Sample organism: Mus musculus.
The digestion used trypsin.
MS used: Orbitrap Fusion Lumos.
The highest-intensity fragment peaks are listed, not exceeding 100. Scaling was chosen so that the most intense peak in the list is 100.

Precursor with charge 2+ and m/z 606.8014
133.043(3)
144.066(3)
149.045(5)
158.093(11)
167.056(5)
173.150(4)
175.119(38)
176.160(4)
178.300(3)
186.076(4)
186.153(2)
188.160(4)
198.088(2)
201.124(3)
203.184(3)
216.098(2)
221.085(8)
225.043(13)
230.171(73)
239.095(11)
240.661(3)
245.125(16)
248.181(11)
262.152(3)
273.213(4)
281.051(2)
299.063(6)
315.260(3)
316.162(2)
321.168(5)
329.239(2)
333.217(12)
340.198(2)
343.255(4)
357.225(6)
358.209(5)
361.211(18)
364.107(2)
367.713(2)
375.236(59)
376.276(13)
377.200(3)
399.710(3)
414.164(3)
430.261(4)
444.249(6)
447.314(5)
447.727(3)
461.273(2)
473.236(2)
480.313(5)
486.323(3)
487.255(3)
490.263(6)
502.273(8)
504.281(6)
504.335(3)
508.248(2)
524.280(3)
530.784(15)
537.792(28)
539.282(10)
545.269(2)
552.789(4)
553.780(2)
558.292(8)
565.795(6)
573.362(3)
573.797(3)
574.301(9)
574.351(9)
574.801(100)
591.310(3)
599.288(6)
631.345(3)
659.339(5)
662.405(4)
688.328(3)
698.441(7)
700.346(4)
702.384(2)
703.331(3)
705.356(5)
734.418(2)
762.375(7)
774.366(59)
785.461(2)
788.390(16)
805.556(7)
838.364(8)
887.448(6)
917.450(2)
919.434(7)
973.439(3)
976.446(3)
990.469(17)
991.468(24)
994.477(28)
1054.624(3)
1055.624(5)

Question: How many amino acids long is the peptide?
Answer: Its length is 8 residues.

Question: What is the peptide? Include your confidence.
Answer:
- (tmt)-MM(ox)NTDLSR (0.95)

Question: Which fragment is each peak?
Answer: y1-NH3 158.09, y1 175.12, cleaved tag 230.17, y2-NH3 245.13, y2 262.15, a1 333.22, y3-H2O 357.23, y3-NH3 358.21, b1 361.21, y3 375.24, b2-CH4SO 444.25, y4-NH3 473.24, y4 490.26, b2 508.25, b3-CH4SO 558.29, parent-CH4SO²⁺ 574.80, y5 591.31, b4-CH4SO 659.34, y6-NH3 688.33, y6 705.36, b5-CH4SO 774.37, y7-CH4SO 788.39, b5 838.36, b6-CH4SO 887.45

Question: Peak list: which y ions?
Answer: y1, y2, y3, y4, y5 and y6.

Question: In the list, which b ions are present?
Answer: b1, b2 and b5.

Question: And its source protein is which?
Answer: Large ribosomal subunit protein uL4 (Rpl4, Q9D8E6), residues 284 to 291.

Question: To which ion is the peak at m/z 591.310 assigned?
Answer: The ion y5 accounts for m/z 591.310: the last 5 residues (TDLSR), charge 1+.